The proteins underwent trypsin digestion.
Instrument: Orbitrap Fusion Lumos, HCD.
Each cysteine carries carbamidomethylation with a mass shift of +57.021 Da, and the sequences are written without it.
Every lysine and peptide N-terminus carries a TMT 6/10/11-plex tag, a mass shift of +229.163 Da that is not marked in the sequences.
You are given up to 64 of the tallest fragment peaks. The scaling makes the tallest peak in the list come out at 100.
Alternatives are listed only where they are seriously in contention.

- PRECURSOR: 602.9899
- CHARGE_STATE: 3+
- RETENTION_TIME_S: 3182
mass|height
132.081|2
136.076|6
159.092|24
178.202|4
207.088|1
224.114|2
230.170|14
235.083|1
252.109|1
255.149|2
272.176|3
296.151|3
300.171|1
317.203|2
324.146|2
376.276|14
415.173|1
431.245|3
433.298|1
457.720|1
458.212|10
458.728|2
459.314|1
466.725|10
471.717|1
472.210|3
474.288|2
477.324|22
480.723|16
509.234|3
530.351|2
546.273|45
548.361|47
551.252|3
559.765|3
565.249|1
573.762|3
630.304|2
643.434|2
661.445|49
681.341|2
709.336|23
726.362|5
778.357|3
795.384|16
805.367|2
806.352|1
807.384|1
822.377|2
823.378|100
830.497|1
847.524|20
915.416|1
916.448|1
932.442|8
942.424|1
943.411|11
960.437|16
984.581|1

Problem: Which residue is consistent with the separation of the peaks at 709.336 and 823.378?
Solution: The distance between the peaks is 114.042, which fits the residue mass of asparagine (N), 114.043.

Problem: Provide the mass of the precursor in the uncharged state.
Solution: Multiplying (m/z − 1.00728) by 3 gives a neutral mass of 1805.948 Da.

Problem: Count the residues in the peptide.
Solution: It contains 11 residues.

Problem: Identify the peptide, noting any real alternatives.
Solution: SNDYNHWLATK [confident]

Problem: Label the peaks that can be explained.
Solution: 823.378 b5, 661.445 y4, 548.361 y3, 546.273 b3, 159.092 W immonium, 709.336 b4, 477.324 y2, 847.524 y5, 480.723 b6^2, 795.384 a5, 960.437 b6, 376.276 y1, 230.170 cleaved tag, 943.411 b6-NH3, 932.442 a6, 136.076 Y immonium, 272.176 WL-CO internal, 431.245 b2, 296.151 HW-CO internal, 472.210 b6-NH3^2, 573.762 b7^2, 643.434 y4-H2O, 530.351 y3-H2O, 224.114 NH-CO internal, 681.341 a4, 805.367 b5-H2O, 317.203 b1, 324.146 HW internal, 630.304 b8^2, 806.352 b5-NH3, 415.173 YNH internal, 830.497 y5-NH3, 565.249 b7-NH3^2, 471.717 b6-H2O^2, 252.109 NH internal, 300.171 WL internal, 459.314 y2-H2O, 942.424 b6-H2O, 984.581 y6

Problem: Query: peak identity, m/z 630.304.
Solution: You are looking at b8^2 at m/z 630.304, which corresponds to the first 8 residues (SNDYNHWL), charge 2+.